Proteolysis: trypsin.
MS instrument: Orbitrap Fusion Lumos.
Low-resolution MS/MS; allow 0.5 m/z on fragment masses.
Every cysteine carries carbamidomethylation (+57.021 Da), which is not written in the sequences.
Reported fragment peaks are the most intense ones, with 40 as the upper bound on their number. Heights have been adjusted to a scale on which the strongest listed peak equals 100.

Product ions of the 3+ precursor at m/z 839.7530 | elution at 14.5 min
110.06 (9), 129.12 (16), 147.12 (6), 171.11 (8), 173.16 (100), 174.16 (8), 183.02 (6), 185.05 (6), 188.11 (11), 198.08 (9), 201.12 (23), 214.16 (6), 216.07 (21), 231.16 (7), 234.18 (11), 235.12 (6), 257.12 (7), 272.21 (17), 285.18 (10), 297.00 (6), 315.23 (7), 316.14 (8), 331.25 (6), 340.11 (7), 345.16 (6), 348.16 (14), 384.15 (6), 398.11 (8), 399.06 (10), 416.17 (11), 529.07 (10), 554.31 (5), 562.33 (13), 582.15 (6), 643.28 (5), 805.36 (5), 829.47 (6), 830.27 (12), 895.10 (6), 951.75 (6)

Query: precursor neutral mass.
Result 2516.237 Da; calc: (m/z − 1.00728) × 3.

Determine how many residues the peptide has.
22 amino acid residues.

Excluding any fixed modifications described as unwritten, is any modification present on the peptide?
No reportable modification.

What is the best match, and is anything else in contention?
1) TVNTEALMMVFHPQNLETLNSK (99%)

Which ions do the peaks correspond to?
173.16  a2
201.12  b2
216.07  y2-H2O
129.12  y1-H2O
348.16  y3
562.33  y5
416.17  b4
234.18  y2
110.06  Imm-H
398.11  b4-H2O
231.16  y4 2+
315.23  b3
183.02  b2-H2O
895.10  y15 2+
331.25  y3-NH3
829.47  y14 2+
147.12  y1
951.75  y16 2+